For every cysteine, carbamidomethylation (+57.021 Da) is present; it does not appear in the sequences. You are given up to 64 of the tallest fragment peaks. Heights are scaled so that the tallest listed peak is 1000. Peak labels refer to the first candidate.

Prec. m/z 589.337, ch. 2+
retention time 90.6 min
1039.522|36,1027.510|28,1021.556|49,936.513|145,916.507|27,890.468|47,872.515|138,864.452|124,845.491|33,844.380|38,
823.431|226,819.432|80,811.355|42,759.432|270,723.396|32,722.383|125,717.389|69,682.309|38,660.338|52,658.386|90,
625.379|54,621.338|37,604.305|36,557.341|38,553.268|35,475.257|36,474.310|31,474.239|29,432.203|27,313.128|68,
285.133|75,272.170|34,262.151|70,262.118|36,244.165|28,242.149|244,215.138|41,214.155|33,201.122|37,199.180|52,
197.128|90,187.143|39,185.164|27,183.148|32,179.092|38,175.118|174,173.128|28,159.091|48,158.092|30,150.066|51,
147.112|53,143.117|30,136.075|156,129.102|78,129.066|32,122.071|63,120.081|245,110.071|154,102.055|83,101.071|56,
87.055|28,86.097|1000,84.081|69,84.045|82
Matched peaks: {"imm L/I": 86.097, "a2": 101.071, "b2": 129.066, "y1-NH3": 158.092, "y1": 175.118, "internal LT-CO": 187.143, "internal LT-H2O": 197.128, "a3": 214.155, "internal LT": 215.138, "b3": 242.149, "y2": 262.151, "y5-CH4SO": 557.341, "y5-NH3": 604.305, "y5": 621.338, "y6-CH4SO": 658.386, "y6": 722.383, "y7-CH4SO": 759.432, "y7": 823.431, "y8-CH4SO": 872.515, "b9": 916.507, "y8": 936.513}
Sequences that fit:
* GAILTTM[+15.9949]LVSR (confidence 0.99)
Molecular formula: C50H92N14O16S
Monoisotopic mass: 1176.6536 Da
Bonds covered: 7 of 10
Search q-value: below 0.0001
Organism: Mus musculus
Neutral mass: 1176.659 Da
Order taken from the database: G1-A2, M7-V9
Probably mixed in: VVHSYEELEENYTR, 3+, precursor 589.94. Ions: y4 553.268, y5 682.309, y6 811.355, b7 844.380

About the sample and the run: Source organism: Mus musculus. Protease used: trypsin. Instrument: Q Exactive; fragmentation: HCD.